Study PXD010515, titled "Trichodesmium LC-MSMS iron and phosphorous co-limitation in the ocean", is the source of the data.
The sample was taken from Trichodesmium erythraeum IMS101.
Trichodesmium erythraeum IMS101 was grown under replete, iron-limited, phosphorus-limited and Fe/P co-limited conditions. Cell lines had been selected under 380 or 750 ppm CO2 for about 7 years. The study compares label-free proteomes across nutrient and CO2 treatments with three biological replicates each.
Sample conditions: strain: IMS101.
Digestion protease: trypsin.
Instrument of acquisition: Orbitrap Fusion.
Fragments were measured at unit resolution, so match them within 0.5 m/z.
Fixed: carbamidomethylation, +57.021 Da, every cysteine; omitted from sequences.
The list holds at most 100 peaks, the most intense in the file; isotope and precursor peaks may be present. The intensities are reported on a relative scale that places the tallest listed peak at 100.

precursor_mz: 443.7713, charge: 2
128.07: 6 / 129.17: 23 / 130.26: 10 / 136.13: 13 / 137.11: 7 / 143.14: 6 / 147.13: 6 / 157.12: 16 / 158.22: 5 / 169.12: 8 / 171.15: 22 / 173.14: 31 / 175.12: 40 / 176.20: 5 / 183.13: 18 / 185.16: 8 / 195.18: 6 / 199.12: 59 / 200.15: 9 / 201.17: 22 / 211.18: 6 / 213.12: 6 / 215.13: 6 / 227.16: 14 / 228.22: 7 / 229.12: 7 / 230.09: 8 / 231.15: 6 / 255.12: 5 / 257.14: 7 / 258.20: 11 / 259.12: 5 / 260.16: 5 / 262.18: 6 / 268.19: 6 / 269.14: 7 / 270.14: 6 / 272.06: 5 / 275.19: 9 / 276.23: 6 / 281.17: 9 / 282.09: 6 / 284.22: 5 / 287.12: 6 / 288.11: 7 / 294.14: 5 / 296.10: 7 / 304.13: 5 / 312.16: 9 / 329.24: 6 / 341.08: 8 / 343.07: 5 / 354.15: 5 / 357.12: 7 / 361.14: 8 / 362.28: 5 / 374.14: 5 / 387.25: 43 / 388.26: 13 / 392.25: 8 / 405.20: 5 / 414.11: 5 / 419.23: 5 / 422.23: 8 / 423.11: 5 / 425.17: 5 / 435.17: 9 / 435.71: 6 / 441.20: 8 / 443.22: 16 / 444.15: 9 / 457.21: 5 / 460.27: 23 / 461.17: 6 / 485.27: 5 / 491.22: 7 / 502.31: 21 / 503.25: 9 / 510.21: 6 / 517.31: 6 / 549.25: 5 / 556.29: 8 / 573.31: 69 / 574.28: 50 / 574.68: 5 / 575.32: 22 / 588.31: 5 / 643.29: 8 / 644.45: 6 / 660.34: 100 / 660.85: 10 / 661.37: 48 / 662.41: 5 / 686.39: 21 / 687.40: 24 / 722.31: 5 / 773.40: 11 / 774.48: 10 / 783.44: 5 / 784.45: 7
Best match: LISLGVER
ID confidence: very high, 99%
Modified residues: none
Formula: C39H71N11O12
Calculated monoisotopic mass: 885.5284 Da
Precursor error: -0.4 ppm
Explained intensity: 34%
Cleavages seen: 6 of 7
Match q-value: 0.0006
Source protein: Condensation domain-containing protein (Tery_2889, Q110L5)
Protein positions: 402-409
Protein's organism: Trichodesmium erythraeum
Neutral mass: 885.528 Da
Fragment annotation: 157.12 -> y1-H2O, 175.12 -> y1, 199.12 -> a2, 227.16 -> b2, 296.10 -> b3-H2O, 304.13 -> y2, 387.25 -> y7++, 460.27 -> y4, 461.17 -> y4 13C, 556.29 -> y5-NH3, 573.31 -> y5, 643.29 -> y6-NH3, 660.34 -> y6, 773.40 -> y7